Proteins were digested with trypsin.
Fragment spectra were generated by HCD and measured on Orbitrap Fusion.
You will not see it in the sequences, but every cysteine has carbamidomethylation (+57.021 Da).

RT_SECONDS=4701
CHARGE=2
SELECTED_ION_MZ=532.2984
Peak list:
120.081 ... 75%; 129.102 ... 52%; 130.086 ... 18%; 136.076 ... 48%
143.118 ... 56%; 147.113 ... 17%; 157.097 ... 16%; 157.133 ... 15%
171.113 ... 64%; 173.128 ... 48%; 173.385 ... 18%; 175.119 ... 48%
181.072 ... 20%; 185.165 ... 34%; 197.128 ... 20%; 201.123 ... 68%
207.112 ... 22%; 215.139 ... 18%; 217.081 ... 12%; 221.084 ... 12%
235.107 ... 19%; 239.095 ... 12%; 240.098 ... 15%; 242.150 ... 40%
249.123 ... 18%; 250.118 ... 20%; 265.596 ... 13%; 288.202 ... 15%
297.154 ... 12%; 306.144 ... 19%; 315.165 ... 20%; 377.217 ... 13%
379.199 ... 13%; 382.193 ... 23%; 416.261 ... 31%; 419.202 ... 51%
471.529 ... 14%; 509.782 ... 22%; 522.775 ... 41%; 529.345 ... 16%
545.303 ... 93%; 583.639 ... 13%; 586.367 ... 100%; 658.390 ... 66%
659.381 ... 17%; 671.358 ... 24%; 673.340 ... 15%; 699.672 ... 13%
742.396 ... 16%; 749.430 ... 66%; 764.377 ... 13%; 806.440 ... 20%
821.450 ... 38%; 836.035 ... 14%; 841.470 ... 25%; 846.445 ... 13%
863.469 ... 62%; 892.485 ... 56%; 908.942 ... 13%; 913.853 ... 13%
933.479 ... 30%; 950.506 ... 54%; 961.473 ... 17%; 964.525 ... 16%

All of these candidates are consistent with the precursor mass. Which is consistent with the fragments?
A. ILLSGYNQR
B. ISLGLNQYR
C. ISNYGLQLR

Choice C, ISNYGLQLR. Ion matches (b and y): 2 for A, 4 for B and 10 for C.

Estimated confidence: 99%
Fragment assignments: 136.076 is Imm-Y, 173.128 is a2, 175.119 is y1, 201.123 is b2, 288.202 is y2, 297.154 is b3-H2O, 315.165 is b3, 416.261 is y3, 529.345 is y4, 586.367 is y5, 749.430 is y6, 846.445 is y7-NH3, 863.469 is y7, 933.479 is y8-NH3, 950.506 is y8